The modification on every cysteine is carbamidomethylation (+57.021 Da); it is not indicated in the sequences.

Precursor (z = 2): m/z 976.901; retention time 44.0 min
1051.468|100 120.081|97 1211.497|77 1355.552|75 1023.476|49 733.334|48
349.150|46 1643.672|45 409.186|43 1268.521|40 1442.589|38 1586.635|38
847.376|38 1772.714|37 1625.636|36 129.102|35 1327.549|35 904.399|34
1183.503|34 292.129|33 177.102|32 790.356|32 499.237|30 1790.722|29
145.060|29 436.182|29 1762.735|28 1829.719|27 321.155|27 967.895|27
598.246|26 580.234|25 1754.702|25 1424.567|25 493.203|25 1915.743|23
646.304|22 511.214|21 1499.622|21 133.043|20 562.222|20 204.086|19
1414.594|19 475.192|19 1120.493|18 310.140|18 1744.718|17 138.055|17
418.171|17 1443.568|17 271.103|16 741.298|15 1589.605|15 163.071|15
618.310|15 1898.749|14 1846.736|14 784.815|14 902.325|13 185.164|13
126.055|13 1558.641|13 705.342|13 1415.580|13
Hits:
  GGGGGGRFSGGGFCGSSGSGFGS (prob. 99%)
Modified residues: only the fixed ones | Formula: C79H113N27O30S | Calculated monoisotopic mass: 1951.7867 Da | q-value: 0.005 | Source protein: Keratin, type II cytoskeletal 1 (Krt1, P04104) | Protein positions: 43-65
Peak labels: 120.081 [immonium F]; 133.043 [immonium C(cam)]; 145.060 [y2-18]; 163.071 [y2]; 292.129 [y3-18]; 310.140 [y3]; 349.150 [y4-18]; 436.182 [y5-18]; 493.203 [y6-18]; 499.237 [b7]; 511.214 [y6]; 580.234 [y7-18]; 598.246 [y7]; 618.310 [a8]; 646.304 [b8]; 705.342 [a9]; 733.334 [b9]; 741.298 [b18-18^2]; 784.815 [b19-18^2]; 790.356 [b10]; 847.376 [b11]; 902.325 [y10]; 904.399 [b12]; 967.895 [parent-18^2]; 1023.476 [a13]; 1051.468 [b13]; 1183.503 [a14]; 1211.497 [b14]; 1268.521 [b15]; 1327.549 [a16]; 1355.552 [b16]; 1414.594 [a17]; 1424.567 [b17-18]; 1442.589 [b17]; 1499.622 [b18]; 1558.641 [a19]; 1586.635 [b19]; 1625.636 [b20-18]; 1643.672 [b20]; 1762.735 [a21]; 1772.714 [b21-18]; 1790.722 [b21]; 1829.719 [b22-18]

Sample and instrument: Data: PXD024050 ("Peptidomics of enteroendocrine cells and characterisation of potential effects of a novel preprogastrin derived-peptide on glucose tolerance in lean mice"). Sample organism: Mus musculus. The experiment did not involve protease digestion of the sample. Instrument used: Q Exactive.